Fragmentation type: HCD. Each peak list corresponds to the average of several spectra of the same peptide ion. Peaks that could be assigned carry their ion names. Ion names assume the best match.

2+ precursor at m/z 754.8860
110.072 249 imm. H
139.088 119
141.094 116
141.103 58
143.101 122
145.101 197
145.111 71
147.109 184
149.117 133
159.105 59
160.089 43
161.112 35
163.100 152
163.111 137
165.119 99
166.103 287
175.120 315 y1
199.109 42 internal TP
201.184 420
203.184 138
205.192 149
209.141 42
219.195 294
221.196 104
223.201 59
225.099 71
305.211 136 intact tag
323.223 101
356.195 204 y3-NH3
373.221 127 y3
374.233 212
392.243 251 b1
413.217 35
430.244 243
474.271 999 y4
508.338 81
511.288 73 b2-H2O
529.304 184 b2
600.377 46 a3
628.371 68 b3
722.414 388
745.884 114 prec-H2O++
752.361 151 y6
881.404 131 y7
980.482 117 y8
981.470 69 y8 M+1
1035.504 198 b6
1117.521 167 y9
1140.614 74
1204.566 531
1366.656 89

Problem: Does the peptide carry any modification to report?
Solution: Yes. The peptide carries the following: an iTRAQ 8-plex tag on the N-terminus.

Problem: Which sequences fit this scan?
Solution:
- [iTRAQ8plex]-SHVEYDTPTR (near certain)